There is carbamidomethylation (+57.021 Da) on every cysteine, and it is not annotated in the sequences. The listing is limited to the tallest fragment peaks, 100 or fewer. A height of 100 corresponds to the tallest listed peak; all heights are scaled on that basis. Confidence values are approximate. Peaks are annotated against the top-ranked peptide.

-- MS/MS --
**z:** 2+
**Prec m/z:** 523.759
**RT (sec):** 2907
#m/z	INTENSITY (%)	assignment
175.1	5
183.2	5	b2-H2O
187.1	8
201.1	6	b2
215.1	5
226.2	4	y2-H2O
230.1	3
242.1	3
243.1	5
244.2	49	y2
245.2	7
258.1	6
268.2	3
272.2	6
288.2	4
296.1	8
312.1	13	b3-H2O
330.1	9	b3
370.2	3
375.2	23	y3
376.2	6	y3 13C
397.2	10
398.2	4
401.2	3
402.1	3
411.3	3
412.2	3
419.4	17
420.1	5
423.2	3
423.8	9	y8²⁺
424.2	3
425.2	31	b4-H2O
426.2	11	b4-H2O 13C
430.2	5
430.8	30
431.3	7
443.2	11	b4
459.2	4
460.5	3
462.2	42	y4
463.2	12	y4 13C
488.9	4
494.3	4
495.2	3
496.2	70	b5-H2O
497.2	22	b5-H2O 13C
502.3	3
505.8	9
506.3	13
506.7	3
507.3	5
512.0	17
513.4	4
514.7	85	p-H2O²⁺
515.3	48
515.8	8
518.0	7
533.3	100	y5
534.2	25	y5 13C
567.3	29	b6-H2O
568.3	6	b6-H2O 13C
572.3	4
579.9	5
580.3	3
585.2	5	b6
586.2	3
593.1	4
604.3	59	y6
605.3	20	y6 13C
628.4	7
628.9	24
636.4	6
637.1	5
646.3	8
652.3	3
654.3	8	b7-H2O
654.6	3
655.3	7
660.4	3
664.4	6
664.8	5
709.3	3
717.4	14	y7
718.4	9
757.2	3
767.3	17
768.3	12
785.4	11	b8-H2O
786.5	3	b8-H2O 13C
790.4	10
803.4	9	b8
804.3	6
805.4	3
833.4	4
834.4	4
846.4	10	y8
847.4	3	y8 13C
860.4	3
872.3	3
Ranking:
1. EAELAASMPK 99%
Formula: C44H75N11O16S | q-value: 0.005 | Source protein: Thioredoxin domain-containing protein (AB1Y20_009091, A0AB34K0E3) | Protein's organism: Prymnesium parvum | Precursor neutral mass: 1045.503 Da | Residues the ladder does not order: E1-A2, P9-K10

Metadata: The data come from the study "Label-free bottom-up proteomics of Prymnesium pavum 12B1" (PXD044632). The analysed material came from Prymnesium parvum. Conditions of this sample: strain: 12B1; material: lyophilized cell pellet; extract: tryptic peptides (urea/SDS lysate). Enzyme used for proteolysis: trypsin. The measurements used Orbitrap Fusion as the mass spectrometer and CID for fragmentation. Fragments were measured at unit resolution, so match them within 0.5 m/z.